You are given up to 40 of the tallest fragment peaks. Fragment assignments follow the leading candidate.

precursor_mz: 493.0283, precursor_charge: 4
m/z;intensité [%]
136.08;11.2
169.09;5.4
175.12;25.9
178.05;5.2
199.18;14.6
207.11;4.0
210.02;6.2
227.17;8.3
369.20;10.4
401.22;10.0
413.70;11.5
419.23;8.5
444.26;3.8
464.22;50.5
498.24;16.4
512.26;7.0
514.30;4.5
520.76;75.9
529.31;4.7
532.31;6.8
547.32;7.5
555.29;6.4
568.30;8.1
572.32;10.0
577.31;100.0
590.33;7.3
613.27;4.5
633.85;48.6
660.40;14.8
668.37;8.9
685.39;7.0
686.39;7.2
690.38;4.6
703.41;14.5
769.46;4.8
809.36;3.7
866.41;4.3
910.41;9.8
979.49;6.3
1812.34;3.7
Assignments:
* 175.12 = y1
* 369.20 = y3
* 498.24 = y4
* 613.27 = y5
* 413.70 = y7++
* 464.22 = y8++
* 520.76 = y9++
* 577.31 = y10++
* 633.85 = y11++
* 690.38 = y12++
* 590.33 = b5
* 703.41 = b6
* 809.36 = y7-NH3
* 910.41 = y8-NH3
* 512.26 = y9-NH3++
* 568.30 = y10-H2O++
* 572.32 = b5-H2O
* 686.39 = b6-NH3
* 199.18 = internal-II-CO
* 227.17 = internal-II
* 419.23 = internal-LGFT
Candidates:
#1 [+43.0058]-KLGFTIILLTGRDEGHR, more likely than not

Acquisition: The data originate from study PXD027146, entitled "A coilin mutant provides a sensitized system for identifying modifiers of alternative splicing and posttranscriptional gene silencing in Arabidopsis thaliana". The origin of the sample is Arabidopsis thaliana. Experimental condition: strain: Col-0; material: seedlings; time: 2 weeks old. Digestion of the proteins employed trypsin. Setup: Q Exactive, HCD.